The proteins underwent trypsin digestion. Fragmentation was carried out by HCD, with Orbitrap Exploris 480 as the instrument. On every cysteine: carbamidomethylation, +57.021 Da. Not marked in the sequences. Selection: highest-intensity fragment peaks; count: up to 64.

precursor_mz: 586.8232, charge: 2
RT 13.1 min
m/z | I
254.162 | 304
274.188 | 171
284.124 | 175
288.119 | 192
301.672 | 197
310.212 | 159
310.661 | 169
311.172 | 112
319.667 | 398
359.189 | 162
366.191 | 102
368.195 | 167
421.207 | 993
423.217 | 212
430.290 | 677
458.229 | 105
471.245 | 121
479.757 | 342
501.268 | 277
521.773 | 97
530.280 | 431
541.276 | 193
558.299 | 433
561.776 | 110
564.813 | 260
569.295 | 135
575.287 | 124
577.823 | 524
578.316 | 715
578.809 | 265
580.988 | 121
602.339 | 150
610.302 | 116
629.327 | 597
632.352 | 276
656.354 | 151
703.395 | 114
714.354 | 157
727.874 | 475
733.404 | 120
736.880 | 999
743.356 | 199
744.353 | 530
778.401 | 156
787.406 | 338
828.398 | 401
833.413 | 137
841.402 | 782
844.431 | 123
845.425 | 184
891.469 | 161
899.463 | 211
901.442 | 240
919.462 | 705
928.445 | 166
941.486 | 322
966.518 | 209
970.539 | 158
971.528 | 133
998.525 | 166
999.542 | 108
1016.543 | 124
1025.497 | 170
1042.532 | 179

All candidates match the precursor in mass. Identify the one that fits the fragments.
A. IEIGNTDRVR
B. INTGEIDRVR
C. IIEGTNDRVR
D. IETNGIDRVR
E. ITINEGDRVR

Candidate E: ITINEGDRVR. Matching b and y ions: 6 for A, 6 for B, 6 for C, 7 for D and 12 for E.

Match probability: 99%
Peaks accounted for: 274.188 -> y2 | 301.672 -> y5++ | 310.212 -> b3-H2O | 366.191 -> y6++ | 423.217 -> y7++ | 430.290 -> y3 | 458.229 -> int(TINE) | 471.245 -> y8-NH3++ | 479.757 -> y8++ | 521.773 -> y9-NH3++ | 530.280 -> y9++ | 577.823 -> precursor-H2O++ | 578.316 -> precursor-NH3++ | 602.339 -> y5 | 714.354 -> y6-NH3 | 743.356 -> b7 | 828.398 -> y7-NH3 | 845.425 -> y7 | 899.463 -> b8 | 941.486 -> y8-NH3 | 970.539 -> a9 | 998.525 -> b9 | 1042.532 -> y9-NH3
Another precursor seems to contribute: DATPRPPPSPDAGPGEAK (3+), giving 288.119 -> b3 | 501.268 -> y5 | 541.276 -> b5 | 629.327 -> y7 | 744.353 -> y8 | 841.402 -> y9 | 919.462 -> b9 | 928.445 -> y10 | 1025.497 -> y11